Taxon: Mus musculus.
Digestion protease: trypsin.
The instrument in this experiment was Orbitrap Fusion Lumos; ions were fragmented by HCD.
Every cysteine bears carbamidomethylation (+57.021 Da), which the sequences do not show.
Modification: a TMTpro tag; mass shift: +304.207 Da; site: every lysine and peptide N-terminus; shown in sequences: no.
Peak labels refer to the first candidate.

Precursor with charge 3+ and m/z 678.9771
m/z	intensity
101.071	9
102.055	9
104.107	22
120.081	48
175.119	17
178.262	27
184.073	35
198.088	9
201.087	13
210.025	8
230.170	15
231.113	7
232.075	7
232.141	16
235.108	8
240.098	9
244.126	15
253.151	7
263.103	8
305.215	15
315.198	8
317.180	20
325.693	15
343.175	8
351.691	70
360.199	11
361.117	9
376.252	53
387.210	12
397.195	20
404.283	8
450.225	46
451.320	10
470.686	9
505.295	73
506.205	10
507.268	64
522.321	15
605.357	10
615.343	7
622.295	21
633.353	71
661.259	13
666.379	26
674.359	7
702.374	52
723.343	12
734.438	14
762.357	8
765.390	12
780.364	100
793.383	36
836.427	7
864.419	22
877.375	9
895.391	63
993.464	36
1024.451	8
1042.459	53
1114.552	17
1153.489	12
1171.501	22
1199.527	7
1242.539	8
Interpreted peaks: y7 (780.36), b2 (505.30), b3 (633.35), y4 (507.27), y8 (895.39), y9 (1042.46), b1 (376.25), immonium F (120.08), b4 (793.38), b6 (993.46), b5 (864.42), y10 (1171.50), y5 (622.30), y1 (175.12), y2 (232.14), tag ion (305.22), int. AE (201.09), a4 (765.39), y6 (723.34), y10-H2O (1153.49), y3 (360.20), a3 (605.36), y8-H2O (877.38), immonium Q (101.07), immonium E (102.06), int. CAE (361.12), y7-H2O (762.36), int. FD-CO (235.11), y9-H2O (1024.45), int. FD (263.10), y3-NH3 (343.18), y11 (1242.54), b3-H2O (615.34), int. CA (232.08), a5 (836.43)
Likeliest peptide: AEQCAEFDGTDFQGR
Posterior probability: 0.99
Monoisotopic mass: 2033.9074 Da
Bond coverage: 14 of 14
Protein's organism: Mus musculus
Precursor neutral mass: 2033.909 Da
Residues whose order the peaks leave open: none